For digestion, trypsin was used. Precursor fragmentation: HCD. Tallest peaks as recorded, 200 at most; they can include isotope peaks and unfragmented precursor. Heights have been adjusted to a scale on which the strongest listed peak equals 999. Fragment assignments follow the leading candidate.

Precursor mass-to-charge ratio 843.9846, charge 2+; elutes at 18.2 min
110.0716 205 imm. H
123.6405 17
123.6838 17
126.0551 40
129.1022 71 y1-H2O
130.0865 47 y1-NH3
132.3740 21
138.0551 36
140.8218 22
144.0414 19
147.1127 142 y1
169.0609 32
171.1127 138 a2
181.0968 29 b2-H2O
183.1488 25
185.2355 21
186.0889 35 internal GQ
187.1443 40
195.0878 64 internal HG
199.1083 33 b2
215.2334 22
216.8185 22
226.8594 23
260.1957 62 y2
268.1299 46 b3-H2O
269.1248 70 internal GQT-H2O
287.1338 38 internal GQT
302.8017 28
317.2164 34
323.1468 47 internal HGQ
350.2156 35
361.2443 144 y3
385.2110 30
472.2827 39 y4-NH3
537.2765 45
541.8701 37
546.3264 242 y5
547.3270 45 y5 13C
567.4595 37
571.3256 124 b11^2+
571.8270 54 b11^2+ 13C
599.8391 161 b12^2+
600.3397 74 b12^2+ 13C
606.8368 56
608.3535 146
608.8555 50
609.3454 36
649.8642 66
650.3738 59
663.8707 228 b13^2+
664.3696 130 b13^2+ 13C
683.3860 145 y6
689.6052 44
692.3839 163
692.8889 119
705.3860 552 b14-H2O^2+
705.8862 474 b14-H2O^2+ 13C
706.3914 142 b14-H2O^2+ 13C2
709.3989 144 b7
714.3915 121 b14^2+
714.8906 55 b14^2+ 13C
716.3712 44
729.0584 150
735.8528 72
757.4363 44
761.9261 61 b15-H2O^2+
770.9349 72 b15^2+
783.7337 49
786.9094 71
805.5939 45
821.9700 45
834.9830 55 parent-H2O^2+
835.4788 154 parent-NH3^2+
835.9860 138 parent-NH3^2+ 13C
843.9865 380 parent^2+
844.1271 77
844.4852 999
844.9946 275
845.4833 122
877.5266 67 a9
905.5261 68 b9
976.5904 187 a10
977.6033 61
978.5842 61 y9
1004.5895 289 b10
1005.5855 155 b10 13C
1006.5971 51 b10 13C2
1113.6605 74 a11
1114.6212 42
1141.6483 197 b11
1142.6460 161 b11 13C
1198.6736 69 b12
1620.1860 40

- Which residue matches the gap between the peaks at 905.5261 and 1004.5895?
  The step is 99.0634; valine (V) has residue mass 99.0684 and matches it.

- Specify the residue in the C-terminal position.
  That is lysine (K).

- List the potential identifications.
    PTSGPLRPVVHGQTLK: 0.99

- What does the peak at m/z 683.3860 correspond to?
  m/z 683.3860 is labelled y6, which refers to the last 6 residues (HGQTLK), charge 1+.

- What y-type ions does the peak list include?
  y1, y2, y3, y5, y6 and y9.

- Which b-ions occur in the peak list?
  b2, b7, b9, b10, b11, b12, b13, b14 and b15.